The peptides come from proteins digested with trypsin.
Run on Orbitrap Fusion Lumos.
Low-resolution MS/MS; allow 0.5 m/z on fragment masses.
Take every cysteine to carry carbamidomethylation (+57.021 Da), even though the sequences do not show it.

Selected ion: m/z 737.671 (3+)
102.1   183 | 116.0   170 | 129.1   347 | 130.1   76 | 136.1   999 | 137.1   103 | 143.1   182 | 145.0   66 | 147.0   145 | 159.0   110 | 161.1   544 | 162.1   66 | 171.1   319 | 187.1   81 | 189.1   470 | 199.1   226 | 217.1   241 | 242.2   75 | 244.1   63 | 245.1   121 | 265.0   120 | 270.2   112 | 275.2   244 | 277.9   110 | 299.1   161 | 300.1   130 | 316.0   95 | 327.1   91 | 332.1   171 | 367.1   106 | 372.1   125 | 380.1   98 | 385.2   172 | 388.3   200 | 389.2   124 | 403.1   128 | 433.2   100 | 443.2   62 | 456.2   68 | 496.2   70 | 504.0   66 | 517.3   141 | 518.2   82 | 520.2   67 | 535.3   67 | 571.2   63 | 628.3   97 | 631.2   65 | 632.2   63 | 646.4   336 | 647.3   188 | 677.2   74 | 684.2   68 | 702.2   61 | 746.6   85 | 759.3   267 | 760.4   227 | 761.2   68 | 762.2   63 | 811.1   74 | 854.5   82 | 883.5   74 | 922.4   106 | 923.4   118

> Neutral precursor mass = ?
2209.991 Da, which is the difference m/z − 1.00728 multiplied by 3.

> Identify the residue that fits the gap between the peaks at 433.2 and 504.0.
Measured gap 70.8 versus residue mass 71.0: a match to alanine (A).

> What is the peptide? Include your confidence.
TSEDASEYYENYIEELKK - near certain, 99%

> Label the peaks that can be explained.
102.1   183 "?" | 116.0   170 "?" | 129.1   347 "y1-H2O" | 130.1   76 "?" | 136.1   999 "Y immonium" | 137.1   103 "?" | 143.1   182 "?" | 145.0   66 "?" | 147.0   145 "y1" | 159.0   110 "?" | 161.1   544 "a2" | 162.1   66 "?" | 171.1   319 "b2-H2O" | 187.1   81 "?" | 189.1   470 "b2" | 199.1   226 "?" | 217.1   241 "?" | 242.2   75 "?" | 244.1   63 "?" | 245.1   121 "?" | 265.0   120 "?" | 270.2   112 "?" | 275.2   244 "y2" | 277.9   110 "?" | 299.1   161 "?" | 300.1   130 "?" | 316.0   95 "?" | 327.1   91 "?" | 332.1   171 "?" | 367.1   106 "?" | 372.1   125 "?" | 380.1   98 "?" | 385.2   172 "?" | 388.3   200 "y3" | 389.2   124 "?" | 403.1   128 "?" | 433.2   100 "b4" | 443.2   62 "?" | 456.2   68 "?" | 496.2   70 "?" | 504.0   66 "b5" | 517.3   141 "y4" | 518.2   82 "?" | 520.2   67 "?" | 535.3   67 "?" | 571.2   63 "?" | 628.3   97 "y5-H2O" | 631.2   65 "?" | 632.2   63 "?" | 646.4   336 "y5" | 647.3   188 "y5 M+1" | 677.2   74 "?" | 684.2   68 "?" | 702.2   61 "b7-H2O" | 746.6   85 "y11(2+)" | 759.3   267 "y6" | 760.4   227 "?" | 761.2   68 "?" | 762.2   63 "?" | 811.1   74 "y12(2+)" | 854.5   82 "y13(2+)" | 883.5   74 "b8" | 922.4   106 "y7" | 923.4   118 "?"

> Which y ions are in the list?
y1, y2, y3, y4, y5, y6, y7, y11, y12 and y13.

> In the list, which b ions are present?
b2, b4, b5 and b8.